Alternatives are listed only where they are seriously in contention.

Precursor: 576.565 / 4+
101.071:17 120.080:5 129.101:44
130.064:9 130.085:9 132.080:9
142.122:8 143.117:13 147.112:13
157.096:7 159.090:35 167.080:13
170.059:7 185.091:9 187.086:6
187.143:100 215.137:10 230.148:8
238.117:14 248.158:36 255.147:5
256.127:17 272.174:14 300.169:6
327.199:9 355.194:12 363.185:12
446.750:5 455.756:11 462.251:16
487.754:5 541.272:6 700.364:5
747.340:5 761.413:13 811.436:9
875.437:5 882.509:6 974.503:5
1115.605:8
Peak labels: 147.112 y1, 248.158 y2, 363.185 y3, 462.251 y4, 761.413 y6, 1115.605 y10, 215.137 b2, 129.101 y1-H2O, 130.085 y1-NH3, 230.148 y2-H2O, 187.143 a2, 157.096 internal-PS-CO, 167.080 internal-PS-H2O, 185.091 internal-PS, 238.117 internal-PSA-H2O, 256.127 internal-PSA, 272.174 internal-WI-CO, 300.169 internal-WI, 355.194 internal-VPSA, 541.272 internal-PSAVW, 159.090 immonium W
Assignment: TLGGIREM(+15.99)SKVPSAVWIVDTK
Confidence: probable
Could also be: nothing close
Modifications: oxidation on M8 | Monoisotopic mass: 2302.2355 Da | Intensity explained: 74%

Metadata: The biological source of the sample is Streptomyces coelicolor A3(2). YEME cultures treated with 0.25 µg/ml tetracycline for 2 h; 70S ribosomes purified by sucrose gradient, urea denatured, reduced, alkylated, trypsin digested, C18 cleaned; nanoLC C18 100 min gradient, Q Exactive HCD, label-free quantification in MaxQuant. Experimental condition: strain: A3(2); material: 70S ribosome fraction; genotype: wild type; treatment: untreated. Cleavage enzyme: trypsin. Acquisition: HCD on Q Exactive.